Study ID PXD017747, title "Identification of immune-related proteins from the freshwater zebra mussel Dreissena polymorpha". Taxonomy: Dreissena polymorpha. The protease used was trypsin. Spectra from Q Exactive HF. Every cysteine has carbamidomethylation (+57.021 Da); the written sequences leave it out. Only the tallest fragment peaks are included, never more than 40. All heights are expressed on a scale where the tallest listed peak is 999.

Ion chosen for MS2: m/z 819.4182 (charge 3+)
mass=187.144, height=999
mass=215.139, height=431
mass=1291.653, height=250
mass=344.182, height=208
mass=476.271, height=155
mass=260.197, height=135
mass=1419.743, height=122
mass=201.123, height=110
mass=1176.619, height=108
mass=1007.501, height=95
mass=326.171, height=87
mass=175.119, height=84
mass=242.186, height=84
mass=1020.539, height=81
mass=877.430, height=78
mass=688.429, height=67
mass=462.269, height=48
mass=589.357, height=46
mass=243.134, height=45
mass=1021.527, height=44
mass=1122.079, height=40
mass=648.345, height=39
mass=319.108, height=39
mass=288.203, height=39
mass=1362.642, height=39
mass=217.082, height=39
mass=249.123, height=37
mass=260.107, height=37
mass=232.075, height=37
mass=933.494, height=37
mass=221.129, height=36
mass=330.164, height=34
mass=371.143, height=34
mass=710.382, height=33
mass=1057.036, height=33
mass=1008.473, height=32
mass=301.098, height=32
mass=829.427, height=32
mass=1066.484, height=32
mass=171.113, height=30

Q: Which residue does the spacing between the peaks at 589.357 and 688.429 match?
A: The separation is 99.072, consistent with valine (V) at residue mass 99.068.

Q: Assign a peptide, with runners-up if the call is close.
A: TLEVCASYLKDGVSNMVISEIK, probability 99%

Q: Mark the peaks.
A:
ion	m/z
a2	187.144
b2	215.139
y12	1291.653
b3	344.182
y4	476.271
y2	260.197
y13	1419.743
IS internal	201.123
y11	1176.619
y18++	1007.501
b3-H2O	326.171
y2-H2O	242.186
y9	1020.539
y6	688.429
y5	589.357
LE internal	243.134
CAS internal	319.108
SE internal	217.082
VC internal	260.107
CA internal	232.075
ISE internal	330.164
y13++	710.382
y19++	1057.036
CAS-H2O internal	301.098

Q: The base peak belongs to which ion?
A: m/z 187.144, ion a2, the first 2 residues (TL), charge 1+, minus CO.

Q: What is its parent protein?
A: Uncharacterized protein (DPMN_108189, A0A9D4QKP6), residues 723 to 744.

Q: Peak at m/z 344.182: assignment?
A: m/z 344.182 is identified as b3, representing the first 3 residues (TLE), charge 1+.